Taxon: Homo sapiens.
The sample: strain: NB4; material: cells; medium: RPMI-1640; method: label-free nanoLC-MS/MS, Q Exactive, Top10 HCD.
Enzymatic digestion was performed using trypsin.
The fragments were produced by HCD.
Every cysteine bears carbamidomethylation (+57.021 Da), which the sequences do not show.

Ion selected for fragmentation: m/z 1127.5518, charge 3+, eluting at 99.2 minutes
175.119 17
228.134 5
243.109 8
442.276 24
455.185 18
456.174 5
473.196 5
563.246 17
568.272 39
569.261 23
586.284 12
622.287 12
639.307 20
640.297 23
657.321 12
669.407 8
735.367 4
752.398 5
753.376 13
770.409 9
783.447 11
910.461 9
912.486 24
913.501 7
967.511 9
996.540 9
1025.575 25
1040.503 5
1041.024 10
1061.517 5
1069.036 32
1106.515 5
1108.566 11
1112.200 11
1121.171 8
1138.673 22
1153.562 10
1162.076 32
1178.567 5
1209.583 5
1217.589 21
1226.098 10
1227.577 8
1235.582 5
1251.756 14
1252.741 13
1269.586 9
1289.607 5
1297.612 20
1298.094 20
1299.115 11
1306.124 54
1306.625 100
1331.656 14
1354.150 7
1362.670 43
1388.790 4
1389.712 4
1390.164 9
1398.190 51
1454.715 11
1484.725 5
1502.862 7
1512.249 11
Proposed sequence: ETGANLAICQWGFDDEANHLLLQ(+0.98)NNLPAVR
Estimated confidence: highly likely, 95%
Modifications: deamidation on Q23 | Chemical formula: C147H226N42O48S | Precursor error: +2.4 ppm | Backbone bonds with an ion: 17 of 29 | Source protein: T-complex protein 1 subunit epsilon (CCT5, P48643) | Protein's organism: Homo sapiens | Order taken from the database: E1-N5, G12-A17, N25-L26, P27-V29
Assigned peaks:
- 175.119: y1
- 228.134: internal NL
- 243.109: internal GAN
- 442.276: y4
- 455.185: b5-H2O
- 456.174: b5-NH3
- 473.196: b5
- 568.272: b6-H2O
- 569.261: b6-NH3
- 586.284: b6
- 639.307: b7-H2O
- 640.297: b7-NH3
- 657.321: b7
- 669.407: y6
- 752.398: b8-H2O
- 753.376: b8-NH3
- 770.409: b8
- 783.447: y7
- 912.486: y8
- 1025.575: y9
- 1040.503: b10-H2O
- 1069.036: y19++
- 1138.673: y10
- 1153.562: y20-NH3++
- 1162.076: y20++
- 1217.589: y21-NH3++
- 1226.098: y21++
- 1251.756: y11
- 1297.612: y22-NH3++
- 1306.124: y22++
- 1306.625: y22++ M+1
- 1354.150: y23-NH3++
- 1362.670: y23++
- 1388.790: y12
- 1398.190: y24++
- 1454.715: y25++
- 1502.862: y13